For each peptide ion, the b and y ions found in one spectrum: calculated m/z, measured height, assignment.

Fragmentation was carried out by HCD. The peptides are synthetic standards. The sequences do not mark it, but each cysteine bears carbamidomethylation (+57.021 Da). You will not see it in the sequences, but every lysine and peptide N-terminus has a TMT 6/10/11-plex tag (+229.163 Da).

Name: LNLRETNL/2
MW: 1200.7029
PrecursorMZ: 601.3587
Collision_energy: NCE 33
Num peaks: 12
132.102 6 y1
246.145 23 y2
343.254 59 b1
363.745 34 b4 2+
428.266 34 b5 2+
457.297 35 b2
478.790 20 b6 2+
535.811 100 b7 2+
570.381 36 b3
632.336 8 y5
745.420 14 y6
859.463 45 y7

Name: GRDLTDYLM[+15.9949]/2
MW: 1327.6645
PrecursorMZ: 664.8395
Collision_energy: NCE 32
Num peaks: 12
166.053 13 y1
279.137 5 y2
386.729 2 b5 2+
442.201 1 y3
444.243 100 b6 2+
525.775 31 b7 2+
558.320 7 b3
582.317 39 b8 2+
771.359 1 y6
887.478 14 b6
1050.542 9 b7
1163.626 5 b8

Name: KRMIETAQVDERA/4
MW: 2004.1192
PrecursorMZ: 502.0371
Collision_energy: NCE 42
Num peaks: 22
246.156 19 y2
248.515 9 b2 3+
292.195 4 b3 3+
294.218 2 b1 2+
329.889 3 b4 3+
372.268 5 b2 2+
372.904 24 b5 3+
375.199 100 y3
406.586 16 b6 3+
430.265 12 b7 3+
437.788 5 b3 2+
472.951 8 b8 3+
490.226 35 y4
494.331 5 b4 2+
558.852 32 b5 2+
589.294 21 y5
609.376 31 b6 2+
644.894 18 b7 2+
708.924 9 b8 2+
717.353 10 y6
788.390 3 y7
889.437 2 y8

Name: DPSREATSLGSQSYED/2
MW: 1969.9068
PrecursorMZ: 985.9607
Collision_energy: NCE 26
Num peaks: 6
345.197 100 b1
729.873 22 b12 2+
773.389 33 b13 2+
854.921 33 b14 2+
919.442 78 b15 2+
1626.724 22 y15